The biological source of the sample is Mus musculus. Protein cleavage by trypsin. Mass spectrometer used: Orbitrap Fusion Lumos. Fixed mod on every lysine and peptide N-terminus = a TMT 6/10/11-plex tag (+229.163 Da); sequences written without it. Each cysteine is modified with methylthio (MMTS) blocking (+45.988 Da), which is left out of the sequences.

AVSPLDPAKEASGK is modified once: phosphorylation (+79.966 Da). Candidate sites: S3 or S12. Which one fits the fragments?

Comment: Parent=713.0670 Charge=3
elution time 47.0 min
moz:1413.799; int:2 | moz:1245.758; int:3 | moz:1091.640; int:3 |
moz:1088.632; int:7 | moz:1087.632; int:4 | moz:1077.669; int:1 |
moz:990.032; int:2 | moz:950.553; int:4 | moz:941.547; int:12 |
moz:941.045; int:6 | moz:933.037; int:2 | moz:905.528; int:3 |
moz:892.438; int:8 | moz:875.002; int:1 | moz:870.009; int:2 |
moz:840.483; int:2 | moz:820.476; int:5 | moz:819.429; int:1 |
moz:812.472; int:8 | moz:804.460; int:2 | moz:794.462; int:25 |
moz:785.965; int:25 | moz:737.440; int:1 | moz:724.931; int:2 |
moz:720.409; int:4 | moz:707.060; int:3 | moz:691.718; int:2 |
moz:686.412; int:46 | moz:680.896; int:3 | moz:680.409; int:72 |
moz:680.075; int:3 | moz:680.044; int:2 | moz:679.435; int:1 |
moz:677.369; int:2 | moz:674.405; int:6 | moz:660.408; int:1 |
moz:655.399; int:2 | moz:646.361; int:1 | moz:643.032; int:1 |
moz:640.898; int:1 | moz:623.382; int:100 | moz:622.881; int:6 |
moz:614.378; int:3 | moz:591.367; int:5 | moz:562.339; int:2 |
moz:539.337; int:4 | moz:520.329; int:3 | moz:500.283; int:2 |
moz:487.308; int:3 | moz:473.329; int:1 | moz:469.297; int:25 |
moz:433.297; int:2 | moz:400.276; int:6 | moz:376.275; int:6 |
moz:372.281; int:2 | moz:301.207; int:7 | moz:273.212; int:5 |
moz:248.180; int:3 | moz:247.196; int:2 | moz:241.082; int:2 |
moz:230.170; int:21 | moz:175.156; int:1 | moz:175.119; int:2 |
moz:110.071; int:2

S3 accounts for y8^2 at 623.382, y11^2 at 785.965 and b6 at 892.438, which S12 cannot do. The site is S3, that is, AVS[+79.9663]PLDPAKEASGK.

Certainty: 0.99
Fragment annotation:
- tag ion, 230.170
- a1, 273.212
- b1, 301.207
- a2, 372.281
- y1, 376.275
- b2, 400.276
- y2, 433.297
- b3-H3PO4, 469.297
- int. KE, 487.308
- y3, 520.329
- y6^2, 539.337
- y4, 591.367
- y8-H2O^2, 614.378
- y8^2, 623.382
- int. PAKE, 655.399
- b9-H3PO4^2, 660.408
- b5-H3PO4, 679.435
- prec-H3PO4^3, 680.409
- y9^2, 680.896
- prec-H2O^3, 707.060
- y5, 720.409
- b10-H3PO4^2, 724.931
- y10^2, 737.440
- y11^2, 785.965
- b6-H3PO4, 794.462
- y12-H3PO4^2, 820.476
- y13-H3PO4^2, 870.009
- b6, 892.438
- y6, 1077.669
- y8, 1245.758